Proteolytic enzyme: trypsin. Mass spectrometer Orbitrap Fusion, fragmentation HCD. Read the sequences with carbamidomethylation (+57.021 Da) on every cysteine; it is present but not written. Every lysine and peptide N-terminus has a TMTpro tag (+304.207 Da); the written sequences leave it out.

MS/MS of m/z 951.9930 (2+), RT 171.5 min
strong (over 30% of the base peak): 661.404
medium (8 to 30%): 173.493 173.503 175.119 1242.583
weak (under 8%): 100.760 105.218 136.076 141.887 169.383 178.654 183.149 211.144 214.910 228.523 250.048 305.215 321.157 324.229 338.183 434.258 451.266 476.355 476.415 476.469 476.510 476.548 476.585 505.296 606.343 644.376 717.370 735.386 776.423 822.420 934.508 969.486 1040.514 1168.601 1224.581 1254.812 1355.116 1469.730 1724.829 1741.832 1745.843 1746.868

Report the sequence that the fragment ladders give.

Neutral mass 1901.971 Da (precursor m/z 951.9930, 2+).

Here is the y series, read from the C-terminus and starting from water plus a proton (19.018):
y1 175.119: +156.101 = R
y2 338.183: +163.064 = Y
y3 451.266: +113.083 = L/I
y5 661.404: +210.138 = tentatively L/I + P, order unknown
y? 934.508: +273.104 = tentatively C(+57.02) + L/I, or S + W, order unknown
y? 1168.601: +234.093 = tentatively A + Y, or F + S, or H + P, order unknown
y? 1469.730: +301.129 = a stretch of undetermined residues
Remainder from the last y ion to MH+: 433.25 = E with the terminal +304.21

b series read N-terminus first; origin at a proton (1.007):
b1 434.258: +433.251 = E with the terminal +304.21
b2 505.296: +71.038 = A
b3 606.343: +101.047 = T
b4 735.386: +129.043 = E
b5 822.420: +87.034 = S
b6 969.486: +147.066 = F
b7 1040.514: +71.028 = A
b9 1242.583: +202.069 = tentatively A + M, or D + S, order unknown

Reading, N- to C-terminus: EATESFA(202.069 Da)(210.138 Da)LYR (unresolved stretches are given as masses). L = Leu or Ile.

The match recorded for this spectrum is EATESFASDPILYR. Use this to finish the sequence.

202.069 = SD (calculated 202.059)
210.138 = PI (calculated 210.137)
The peptide's calculated mass is 1901.970 Da.

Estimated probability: 0.99
Identified fragments: Y immonium at 136.076, y(1) at 175.119, int PI-CO at 183.149, int PI at 211.144, intact tag at 305.215, y(2)-NH3 at 321.157, int PIL at 324.229, y(2) at 338.183, b(1) at 434.258, y(3) at 451.266, b(2) at 505.296, b(3) at 606.343, y(5)-NH3 at 644.376, y(5) at 661.404, b(4)-H2O at 717.370, b(4) at 735.386, b(5) at 822.420, y(8) at 934.508, b(6) at 969.486, b(7) at 1040.514, y(10) at 1168.601, b(9)-H2O at 1224.581, b(9) at 1242.583, y(13) at 1469.730